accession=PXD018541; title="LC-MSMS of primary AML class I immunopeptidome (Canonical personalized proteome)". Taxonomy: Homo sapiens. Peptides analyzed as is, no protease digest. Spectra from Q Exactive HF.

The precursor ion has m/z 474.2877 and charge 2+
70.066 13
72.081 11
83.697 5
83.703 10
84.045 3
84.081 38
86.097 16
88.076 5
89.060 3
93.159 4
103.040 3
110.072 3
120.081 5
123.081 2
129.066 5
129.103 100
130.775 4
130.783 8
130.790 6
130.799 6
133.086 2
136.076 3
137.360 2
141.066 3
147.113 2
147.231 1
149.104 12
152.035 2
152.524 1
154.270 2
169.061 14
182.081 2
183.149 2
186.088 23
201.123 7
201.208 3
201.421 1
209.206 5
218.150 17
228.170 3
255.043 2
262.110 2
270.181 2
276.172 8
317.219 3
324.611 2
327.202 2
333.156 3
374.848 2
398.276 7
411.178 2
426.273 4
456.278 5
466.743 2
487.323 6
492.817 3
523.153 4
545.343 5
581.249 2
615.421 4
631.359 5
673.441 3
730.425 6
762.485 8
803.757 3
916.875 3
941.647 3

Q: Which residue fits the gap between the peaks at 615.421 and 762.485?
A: The two peaks differ by 147.064; this matches phenylalanine (F), residue mass 147.068.

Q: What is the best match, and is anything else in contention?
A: GQFKGLVKA, high, 99%

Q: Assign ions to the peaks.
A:
m/z 218.150: y2
m/z 317.219: y3
m/z 487.323: y5
m/z 615.421: y6
m/z 762.485: y7
m/z 186.088: b2
m/z 333.156: b3
m/z 631.359: b6
m/z 730.425: b7
m/z 201.123: y2-NH3
m/z 169.061: b2-NH3
m/z 270.181: internal GLV
m/z 398.276: internal KGLV
m/z 72.081: Imm-V
m/z 84.045: Imm-Q-NH3
m/z 84.081: Imm-K-NH3
m/z 86.097: Imm-L/I
m/z 120.081: Imm-F

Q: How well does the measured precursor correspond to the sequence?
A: Using the theoretical m/z of 474.2873, one obtains an error of +0.9 ppm.

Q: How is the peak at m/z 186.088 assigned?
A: That's b2 at m/z 186.088, in other words the first 2 residues (GQ), charge 1+.